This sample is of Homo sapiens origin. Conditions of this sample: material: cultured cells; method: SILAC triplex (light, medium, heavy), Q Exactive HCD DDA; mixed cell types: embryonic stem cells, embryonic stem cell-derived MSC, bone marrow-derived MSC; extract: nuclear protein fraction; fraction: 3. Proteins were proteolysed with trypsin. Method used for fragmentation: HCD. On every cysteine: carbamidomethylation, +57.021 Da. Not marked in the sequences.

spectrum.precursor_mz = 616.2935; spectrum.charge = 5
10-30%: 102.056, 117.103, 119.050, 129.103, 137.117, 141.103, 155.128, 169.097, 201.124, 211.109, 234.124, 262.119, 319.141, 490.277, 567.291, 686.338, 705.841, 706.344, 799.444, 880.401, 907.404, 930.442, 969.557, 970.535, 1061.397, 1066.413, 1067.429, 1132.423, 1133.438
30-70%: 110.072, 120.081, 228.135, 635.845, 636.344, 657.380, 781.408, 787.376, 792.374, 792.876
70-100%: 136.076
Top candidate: VQIDTFKQNEN(deam)GEYTEHLHSASCQIK (very weak, 25%) or VQIDTFKENENGEYTEHLHSASCQIK (very weak, 20%)
Assigned peaks for the leading candidate:
706.344 → y_6
930.442 → y_8 +HS
705.841 → y_12(2+)
787.376 → y_13(2+) +Y
880.401 → y_15(2+) +GE
228.135 → b_2 +VQ
129.103 → y_1-18
211.109 → b_2-17
686.338 → b_6-18
102.056 → imm E
110.072 → imm H
120.081 → imm F
136.076 → imm Y